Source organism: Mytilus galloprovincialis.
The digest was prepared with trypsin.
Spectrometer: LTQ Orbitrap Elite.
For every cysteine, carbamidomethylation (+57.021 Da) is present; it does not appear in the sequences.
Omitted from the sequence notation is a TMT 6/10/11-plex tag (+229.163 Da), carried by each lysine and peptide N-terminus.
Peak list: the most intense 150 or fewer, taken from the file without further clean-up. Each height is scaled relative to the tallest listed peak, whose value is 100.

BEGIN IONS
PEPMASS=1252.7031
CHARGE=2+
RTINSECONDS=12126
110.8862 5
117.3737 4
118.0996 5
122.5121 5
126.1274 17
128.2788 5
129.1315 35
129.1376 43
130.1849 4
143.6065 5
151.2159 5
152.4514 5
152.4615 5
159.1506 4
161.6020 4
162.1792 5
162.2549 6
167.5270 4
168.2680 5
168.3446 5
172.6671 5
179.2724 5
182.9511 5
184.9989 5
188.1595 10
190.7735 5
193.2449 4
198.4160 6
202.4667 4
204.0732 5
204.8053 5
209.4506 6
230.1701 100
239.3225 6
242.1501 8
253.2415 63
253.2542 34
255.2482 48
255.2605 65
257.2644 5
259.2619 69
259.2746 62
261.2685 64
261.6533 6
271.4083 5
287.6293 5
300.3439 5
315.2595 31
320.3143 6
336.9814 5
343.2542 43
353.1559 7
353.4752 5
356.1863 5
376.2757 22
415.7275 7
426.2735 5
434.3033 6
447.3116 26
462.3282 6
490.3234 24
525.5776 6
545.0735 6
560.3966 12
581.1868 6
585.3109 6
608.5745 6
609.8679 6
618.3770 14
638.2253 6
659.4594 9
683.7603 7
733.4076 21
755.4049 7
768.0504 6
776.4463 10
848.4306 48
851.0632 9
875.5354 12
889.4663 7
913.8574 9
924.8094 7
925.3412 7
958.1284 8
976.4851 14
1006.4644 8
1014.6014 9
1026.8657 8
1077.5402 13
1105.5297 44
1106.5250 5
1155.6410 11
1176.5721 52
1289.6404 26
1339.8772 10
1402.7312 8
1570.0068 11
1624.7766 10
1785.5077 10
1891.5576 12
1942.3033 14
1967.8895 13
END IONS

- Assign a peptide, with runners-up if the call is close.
  LFQDDQEALLQVTDVLAK
Estimated probability: 99%
Lower-ranked matches: none close

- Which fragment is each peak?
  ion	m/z
intact tag	230.1701
b8+	1176.5721
b5+	848.4306
b7+	1105.5297
b1+	343.2542
reporter ion	129.1376
reporter ion	129.1315
a1+	315.2595
b9+	1289.6404
y2+	447.3116
b2+	490.3234
y1+	376.2757
b4+	733.4076
reporter ion	126.1274
b3+	618.3770
b6+	976.4851
a7+	1077.5402
y3+	560.3966
y6+	875.5354
y4+	659.4594
b10+	1402.7312
a2+	462.3282
b7+ isotope	1106.5250

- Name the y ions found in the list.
  y1, y2, y3, y4 and y6.

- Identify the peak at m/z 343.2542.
  m/z 343.2542 = b1+; the first residue (L), charge 1+.

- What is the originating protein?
  Leucine-rich PPR motif-containing protein, mitochondrial (MGAL_10B060224, A0A8B6CJW3), residues 408 to 425.